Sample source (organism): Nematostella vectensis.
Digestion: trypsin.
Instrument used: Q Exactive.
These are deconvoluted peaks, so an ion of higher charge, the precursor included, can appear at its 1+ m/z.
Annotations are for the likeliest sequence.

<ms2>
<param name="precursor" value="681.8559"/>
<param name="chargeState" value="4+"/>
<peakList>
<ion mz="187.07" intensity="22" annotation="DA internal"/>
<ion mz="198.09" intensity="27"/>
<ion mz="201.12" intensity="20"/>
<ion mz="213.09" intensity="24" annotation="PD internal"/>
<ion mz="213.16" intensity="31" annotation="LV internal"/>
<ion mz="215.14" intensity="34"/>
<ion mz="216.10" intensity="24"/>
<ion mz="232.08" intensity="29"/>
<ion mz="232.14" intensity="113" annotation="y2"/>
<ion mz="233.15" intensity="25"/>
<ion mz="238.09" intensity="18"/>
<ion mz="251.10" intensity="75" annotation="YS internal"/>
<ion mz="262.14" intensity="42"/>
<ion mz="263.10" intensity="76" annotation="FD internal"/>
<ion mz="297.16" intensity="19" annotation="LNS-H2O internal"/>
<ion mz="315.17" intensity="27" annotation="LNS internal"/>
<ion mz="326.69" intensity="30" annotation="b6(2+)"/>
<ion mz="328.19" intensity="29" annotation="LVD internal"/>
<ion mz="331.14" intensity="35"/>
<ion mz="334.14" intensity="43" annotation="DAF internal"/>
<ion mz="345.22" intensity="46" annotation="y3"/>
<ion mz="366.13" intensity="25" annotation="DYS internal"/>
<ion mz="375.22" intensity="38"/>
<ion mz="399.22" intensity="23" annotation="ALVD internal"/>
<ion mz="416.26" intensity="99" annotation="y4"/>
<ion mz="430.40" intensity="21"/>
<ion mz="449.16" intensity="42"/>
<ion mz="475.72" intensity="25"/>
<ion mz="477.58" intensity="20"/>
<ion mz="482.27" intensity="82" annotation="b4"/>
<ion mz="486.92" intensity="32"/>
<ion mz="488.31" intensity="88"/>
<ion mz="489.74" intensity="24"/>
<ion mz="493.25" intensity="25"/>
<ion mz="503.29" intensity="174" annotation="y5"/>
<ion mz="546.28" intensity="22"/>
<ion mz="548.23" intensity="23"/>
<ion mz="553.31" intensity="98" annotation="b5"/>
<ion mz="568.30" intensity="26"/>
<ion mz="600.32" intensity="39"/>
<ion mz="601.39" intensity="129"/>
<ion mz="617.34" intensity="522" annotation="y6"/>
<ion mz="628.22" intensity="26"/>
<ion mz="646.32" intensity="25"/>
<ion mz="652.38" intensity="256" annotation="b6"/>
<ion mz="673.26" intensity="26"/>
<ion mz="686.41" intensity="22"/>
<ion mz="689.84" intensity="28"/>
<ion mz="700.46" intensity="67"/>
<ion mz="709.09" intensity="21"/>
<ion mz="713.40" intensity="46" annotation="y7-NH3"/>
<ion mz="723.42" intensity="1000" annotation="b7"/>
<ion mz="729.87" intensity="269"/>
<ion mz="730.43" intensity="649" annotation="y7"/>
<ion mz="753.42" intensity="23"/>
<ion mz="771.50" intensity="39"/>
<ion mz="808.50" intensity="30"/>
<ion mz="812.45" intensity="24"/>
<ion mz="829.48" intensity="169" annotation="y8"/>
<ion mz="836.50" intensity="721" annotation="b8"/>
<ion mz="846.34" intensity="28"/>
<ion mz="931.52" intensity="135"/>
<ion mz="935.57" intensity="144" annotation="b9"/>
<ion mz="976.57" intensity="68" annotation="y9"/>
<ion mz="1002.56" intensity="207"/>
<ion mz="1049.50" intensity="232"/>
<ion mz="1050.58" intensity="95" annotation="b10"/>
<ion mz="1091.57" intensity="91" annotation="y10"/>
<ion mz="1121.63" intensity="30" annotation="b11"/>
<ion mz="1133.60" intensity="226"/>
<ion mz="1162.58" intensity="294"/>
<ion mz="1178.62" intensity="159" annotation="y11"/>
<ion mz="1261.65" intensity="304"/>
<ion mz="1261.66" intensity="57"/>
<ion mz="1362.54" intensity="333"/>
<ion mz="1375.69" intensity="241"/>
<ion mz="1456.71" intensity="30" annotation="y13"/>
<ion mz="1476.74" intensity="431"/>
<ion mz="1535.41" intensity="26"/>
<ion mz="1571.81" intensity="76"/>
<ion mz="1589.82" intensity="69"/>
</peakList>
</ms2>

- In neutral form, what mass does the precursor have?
  2723.394 Da, calculated as (m/z − 1.00728) × 4.

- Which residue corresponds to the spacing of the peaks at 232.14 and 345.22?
  Subtraction gives 113.08, which matches the residue mass of leucine or isoleucine (L/I) (113.08).

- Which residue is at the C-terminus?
  Arginine, written R.

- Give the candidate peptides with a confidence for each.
  IRPDAVALVDAFDYSDFVLNSALGR, very strong